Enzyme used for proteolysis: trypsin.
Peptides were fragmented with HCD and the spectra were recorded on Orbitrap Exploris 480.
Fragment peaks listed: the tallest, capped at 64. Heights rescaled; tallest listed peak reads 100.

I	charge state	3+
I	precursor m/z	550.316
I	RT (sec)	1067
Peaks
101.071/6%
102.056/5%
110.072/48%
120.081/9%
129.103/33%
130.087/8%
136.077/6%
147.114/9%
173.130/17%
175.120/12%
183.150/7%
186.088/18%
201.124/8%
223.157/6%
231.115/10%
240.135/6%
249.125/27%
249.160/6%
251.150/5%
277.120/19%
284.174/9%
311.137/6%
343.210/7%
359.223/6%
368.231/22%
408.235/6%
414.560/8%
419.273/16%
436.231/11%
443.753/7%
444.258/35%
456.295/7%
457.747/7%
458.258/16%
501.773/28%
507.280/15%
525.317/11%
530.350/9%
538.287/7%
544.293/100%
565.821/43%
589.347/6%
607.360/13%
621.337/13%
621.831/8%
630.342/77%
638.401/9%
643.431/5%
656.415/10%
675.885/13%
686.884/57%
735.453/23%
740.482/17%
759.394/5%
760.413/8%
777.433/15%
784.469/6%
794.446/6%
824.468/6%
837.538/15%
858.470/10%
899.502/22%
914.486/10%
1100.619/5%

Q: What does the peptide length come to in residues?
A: The peptide has 14 residues.

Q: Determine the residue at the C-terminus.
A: Lysine (K).

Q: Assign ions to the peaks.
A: y1 147.11; y2 284.17; y4 525.32; y5 638.40; y6 735.45; y6^2+ 368.23; y9 1100.62; y10^2+ 607.36; y11^2+ 675.89; b2 186.09; b4 436.23; b7 777.43; b8 914.49; b8^2+ 457.75; y1-18 129.10; y1-17 130.09; b7-17 760.41; a4 408.24; PLIQH internal 589.35; immonium Q 101.07; immonium H 110.07

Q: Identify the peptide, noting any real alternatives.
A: ANLHILDHPLIQHK
Confidence: 0.99
Not ruled out: none found

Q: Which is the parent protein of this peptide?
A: Uracil phosphoribosyltransferase (upp, A0A8S0W1Q9), residues 2 to 15.

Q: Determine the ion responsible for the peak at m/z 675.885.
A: mz=675.885; ion=y11^2+; description=the last 11 residues (HILDHPLIQHK), charge 2+